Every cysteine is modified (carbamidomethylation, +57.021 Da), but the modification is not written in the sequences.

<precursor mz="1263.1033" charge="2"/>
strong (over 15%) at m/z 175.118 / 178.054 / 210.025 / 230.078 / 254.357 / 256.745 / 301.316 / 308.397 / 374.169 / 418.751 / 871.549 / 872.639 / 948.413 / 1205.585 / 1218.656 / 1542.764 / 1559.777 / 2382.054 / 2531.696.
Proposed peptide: DNPEFYTVPEDSMETIGGVLRR - 90%
Chemical formula: C109H169N29O38S; Calculated monoisotopic mass: 2524.1904 Da; Cleavages seen: 6 of 21; Protein: Uncharacterized protein (LtaPh_2206691, A0A640KGV0); Residues: 130-151; Measured neutral mass: 2524.192 Da
Fragment assignments:
175.118 y(1)
871.549 y(8)
1218.656 y(11)
1559.777 y(14)
1205.585 y(21)²⁺
230.078 b(2)
1542.764 y(14)-NH3
948.413 b(8)-H2O
374.169 PEF internal

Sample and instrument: The study covers Leishmania tarentolae and Trypanosoma cruzi cruzi. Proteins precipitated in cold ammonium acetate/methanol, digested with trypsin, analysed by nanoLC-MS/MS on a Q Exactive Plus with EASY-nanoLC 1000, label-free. Proteins were subjected to digestion with trypsin.